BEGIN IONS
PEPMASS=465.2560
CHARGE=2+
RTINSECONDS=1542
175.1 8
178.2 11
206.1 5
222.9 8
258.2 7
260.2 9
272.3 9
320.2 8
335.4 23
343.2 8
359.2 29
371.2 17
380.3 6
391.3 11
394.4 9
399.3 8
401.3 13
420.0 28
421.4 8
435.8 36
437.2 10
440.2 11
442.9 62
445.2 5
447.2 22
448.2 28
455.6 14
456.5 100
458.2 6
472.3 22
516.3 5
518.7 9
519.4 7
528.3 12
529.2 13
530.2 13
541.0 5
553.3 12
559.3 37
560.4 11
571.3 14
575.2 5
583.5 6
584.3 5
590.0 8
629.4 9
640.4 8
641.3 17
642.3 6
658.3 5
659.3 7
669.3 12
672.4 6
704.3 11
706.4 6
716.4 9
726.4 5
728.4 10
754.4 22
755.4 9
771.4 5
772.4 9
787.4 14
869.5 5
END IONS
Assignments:
precursor-H2O++: 456.5
y5: 559.3
y3: 359.2
y4: 472.3
b4: 371.2
y7: 787.4
b6: 571.3
b6-H2O: 553.3
y5 M+1: 560.4
b5-H2O: 440.2
y2: 272.3
y7++: 394.4
a4: 343.2
b7-H2O: 640.4
y1: 175.1
b3: 258.2
y6: 672.4
b5: 458.2
b7: 658.3
Proposed sequence: AADLSISPR 99%
Modified residues: none
Calculated mass: 928.4978 Da
Precursor error: -0.4 ppm
Share of listed intensity explained: 38%
Bond coverage: 7 of 8
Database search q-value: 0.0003
Protein match: DNA ligase (CHLRE_07g325716v5, A0A2K3DJC2)
Position in protein: 899-907
Protein's organism: Chlamydomonas reinhardtii
Precursor neutral mass: 928.497 Da
Order taken from the database: none

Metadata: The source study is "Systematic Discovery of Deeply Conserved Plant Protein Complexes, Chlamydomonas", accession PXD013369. The origin of the sample is Chlamydomonas reinhardtii. Sample conditions: run type: fraction series; material: whole cells; fraction: 50. The digest was prepared with trypsin. Precursors were fragmented using CID. Fragment tolerance: 0.5 m/z.